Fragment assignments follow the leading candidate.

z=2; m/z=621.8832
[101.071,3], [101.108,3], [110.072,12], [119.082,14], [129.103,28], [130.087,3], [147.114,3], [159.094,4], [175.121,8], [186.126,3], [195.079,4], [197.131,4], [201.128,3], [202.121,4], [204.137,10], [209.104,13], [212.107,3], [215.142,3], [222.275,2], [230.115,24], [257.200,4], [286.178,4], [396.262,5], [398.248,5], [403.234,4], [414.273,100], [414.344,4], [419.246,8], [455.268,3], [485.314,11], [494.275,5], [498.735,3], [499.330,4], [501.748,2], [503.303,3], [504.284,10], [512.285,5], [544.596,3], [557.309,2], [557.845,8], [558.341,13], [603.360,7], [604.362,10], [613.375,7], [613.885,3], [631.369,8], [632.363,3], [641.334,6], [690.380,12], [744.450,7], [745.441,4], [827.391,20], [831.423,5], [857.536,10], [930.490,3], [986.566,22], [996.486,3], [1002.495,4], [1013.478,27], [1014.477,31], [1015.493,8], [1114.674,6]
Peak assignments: y1 +R at 175.121, y4 +SLQ at 503.303, y5 +Q at 631.369, y6 +L at 744.450, y7 +L at 857.536, y8 +E at 986.566, y9 +K at 1114.674, y9^2 at 557.845, b2 +KK at 257.200, b4 +EL at 499.330, a1 at 101.108, prec-NH3^2 at 613.375, imm Q at 101.071
Peptide matches:
  KKELLQSLQR: probable
Mods: none; Formula: C54H99N17O16; Monoisotopic mass: 1241.7456 Da; Backbone bonds with an ion: 7 of 9; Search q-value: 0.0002; Source protein: CRISPR-associated protein APE2256 (DEACI_0431, A0A8S0WQR9); Protein positions: 290-299; Protein's organism: Acididesulfobacillus acetoxydans; Measured neutral mass: 1241.752 Da; Order taken from the database: S7-Q9

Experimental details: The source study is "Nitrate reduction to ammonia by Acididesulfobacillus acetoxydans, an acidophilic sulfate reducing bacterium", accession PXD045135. The analysed material came from Acididesulfobacillus acetoxydans. Recorded for this sample: strain: DSM 29876; material: cells; medium: anoxic basal medium with glycerol and yeast extract; time: mid-exponential phase; treatment: nitrate as electron acceptor (20 mM nitrate). Proteins were subjected to digestion with trypsin. How were the spectra acquired? On Orbitrap Exploris 480, using HCD.